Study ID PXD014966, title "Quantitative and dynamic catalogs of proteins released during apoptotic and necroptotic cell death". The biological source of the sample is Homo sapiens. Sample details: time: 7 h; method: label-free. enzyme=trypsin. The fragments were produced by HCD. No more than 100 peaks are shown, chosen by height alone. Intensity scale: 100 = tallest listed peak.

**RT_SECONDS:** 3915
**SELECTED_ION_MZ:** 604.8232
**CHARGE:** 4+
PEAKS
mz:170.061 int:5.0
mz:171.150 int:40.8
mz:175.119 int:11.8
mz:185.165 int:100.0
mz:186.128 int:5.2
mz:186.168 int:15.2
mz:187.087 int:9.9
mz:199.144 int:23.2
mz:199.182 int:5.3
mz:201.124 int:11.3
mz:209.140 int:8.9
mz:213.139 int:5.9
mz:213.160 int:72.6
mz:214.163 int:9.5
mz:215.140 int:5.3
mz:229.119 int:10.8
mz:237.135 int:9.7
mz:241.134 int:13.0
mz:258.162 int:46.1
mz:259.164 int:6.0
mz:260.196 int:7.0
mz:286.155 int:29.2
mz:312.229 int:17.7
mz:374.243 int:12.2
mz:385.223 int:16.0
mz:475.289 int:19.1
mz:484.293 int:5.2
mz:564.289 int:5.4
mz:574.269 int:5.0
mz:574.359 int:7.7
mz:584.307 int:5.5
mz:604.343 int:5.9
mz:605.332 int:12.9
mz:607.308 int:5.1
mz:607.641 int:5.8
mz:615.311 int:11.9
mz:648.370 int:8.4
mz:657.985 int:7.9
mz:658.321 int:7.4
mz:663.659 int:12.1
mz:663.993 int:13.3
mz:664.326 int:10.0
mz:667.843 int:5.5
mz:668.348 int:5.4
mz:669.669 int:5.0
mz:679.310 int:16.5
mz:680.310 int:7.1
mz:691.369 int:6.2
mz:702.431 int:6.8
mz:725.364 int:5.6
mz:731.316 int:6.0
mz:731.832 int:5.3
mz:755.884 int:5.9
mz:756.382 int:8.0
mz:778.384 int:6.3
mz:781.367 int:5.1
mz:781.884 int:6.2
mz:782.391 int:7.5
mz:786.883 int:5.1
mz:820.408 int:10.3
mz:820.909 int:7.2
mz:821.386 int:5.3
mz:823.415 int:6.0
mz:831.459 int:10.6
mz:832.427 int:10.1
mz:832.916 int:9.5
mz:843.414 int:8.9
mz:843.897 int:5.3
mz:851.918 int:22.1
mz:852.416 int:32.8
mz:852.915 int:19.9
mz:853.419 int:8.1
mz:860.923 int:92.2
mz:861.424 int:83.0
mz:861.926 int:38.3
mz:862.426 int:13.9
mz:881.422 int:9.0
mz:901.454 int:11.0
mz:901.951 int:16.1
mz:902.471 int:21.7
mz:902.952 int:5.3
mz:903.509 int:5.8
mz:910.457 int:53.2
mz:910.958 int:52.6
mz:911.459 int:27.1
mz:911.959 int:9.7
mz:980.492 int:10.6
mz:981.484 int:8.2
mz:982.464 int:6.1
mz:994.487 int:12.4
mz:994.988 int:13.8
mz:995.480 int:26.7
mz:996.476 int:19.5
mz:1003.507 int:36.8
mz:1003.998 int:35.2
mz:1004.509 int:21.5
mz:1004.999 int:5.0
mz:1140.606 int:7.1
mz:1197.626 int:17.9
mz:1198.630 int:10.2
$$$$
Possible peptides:
1) IVVVWVGTNNHGHTAEQVTGGIK	near certain
Chemical formula: C107H170N32O32; Matched intensity: 67%; Backbone bonds with an ion: 14 of 22; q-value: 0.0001; Precursor neutral mass: 2415.264 Da; Order not fixed by the main ion series: I1-V2, G7-T8, H13-A15, E16-Q17, I22-K23
Fragment annotation:
mz,ion
260.196,y_2+
374.243,y_4+
475.289,y_5+
574.359,y_6+
831.459,y_8+
1140.606,y_11+
1197.626,y_12+
667.843,y_13++
781.884,y_15++
860.923,y_17++
910.457,y_18++
607.308,y_18+++
1003.507,y_19++
213.160,b_2+
312.229,b_3+
823.415,y_16-H2O++
851.918,y_17-H2O++
852.416,y_17-NH3++
901.454,y_18-H2O++
901.951,y_18-NH3++
994.487,y_19-H2O++
185.165,a_2+
171.150,int. VV-CO
199.144,int. VV
201.124,int. VT
258.162,int. VW-CO
286.155,int. VW
385.223,int. VVW
484.293,int. VVVW
186.168,a_2+ 13C
214.163,b_2+ 13C
259.164,int. VW-CO 13C
607.641,y_18+++ 13C
668.348,y_13++ 13C
782.391,y_15++ 13C
852.915,y_17-NH3++ 13C
853.419,y_17-NH3++ 13C2
861.424,y_17++ 13C
861.926,y_17++ 13C2
862.426,y_17++ 13C3
910.958,y_18++ 13C
911.459,y_18++ 13C2
911.959,y_18++ 13C3
994.988,y_19-H2O++ 13C
1198.630,y_12+ 13C